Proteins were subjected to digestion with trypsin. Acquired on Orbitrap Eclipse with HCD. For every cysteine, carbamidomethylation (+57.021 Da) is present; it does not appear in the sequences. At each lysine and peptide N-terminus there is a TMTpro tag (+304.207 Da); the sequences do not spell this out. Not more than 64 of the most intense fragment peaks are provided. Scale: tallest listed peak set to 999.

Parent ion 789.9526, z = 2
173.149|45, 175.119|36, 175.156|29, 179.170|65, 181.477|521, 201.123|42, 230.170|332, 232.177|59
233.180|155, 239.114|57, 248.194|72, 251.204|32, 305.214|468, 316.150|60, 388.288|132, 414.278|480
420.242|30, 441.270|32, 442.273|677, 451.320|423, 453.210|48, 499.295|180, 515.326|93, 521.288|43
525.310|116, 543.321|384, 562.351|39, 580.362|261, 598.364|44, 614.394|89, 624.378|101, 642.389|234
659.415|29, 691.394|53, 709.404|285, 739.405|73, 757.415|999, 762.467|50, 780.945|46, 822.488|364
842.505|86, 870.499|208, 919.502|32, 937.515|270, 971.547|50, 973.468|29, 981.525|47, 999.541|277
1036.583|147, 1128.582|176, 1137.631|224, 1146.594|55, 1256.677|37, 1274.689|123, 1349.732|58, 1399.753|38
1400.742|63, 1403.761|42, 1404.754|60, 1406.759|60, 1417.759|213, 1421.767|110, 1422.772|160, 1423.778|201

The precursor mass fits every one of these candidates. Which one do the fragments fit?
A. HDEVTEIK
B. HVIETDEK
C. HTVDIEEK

HTVDIEEK, choice C. The b and y ions that match come to 4 for A, 6 for B and 14 for C.

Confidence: almost certain, 99%
Peaks accounted for: 757.415 = b4; 442.273 = b1; 414.278 = a1; 305.214 = whole tag; 451.320 = y1; 543.321 = b2; 822.488 = y4; 709.404 = y3; 999.541 = b6; 937.515 = y5; 580.362 = y2; 642.389 = b3; 1137.631 = y7; 870.499 = b5; 1128.582 = b7; 1036.583 = y6; 525.310 = b2-H2O; 624.378 = b3-H2O; 515.326 = a2; 614.394 = a3; 842.505 = a5; 739.405 = b4-H2O; 316.150 = int TVD; 691.394 = y3-H2O; 971.547 = a6; 981.525 = b6-H2O; 780.945 = p-H2O++; 201.123 = int TV; 562.351 = y2-H2O; 919.502 = y5-H2O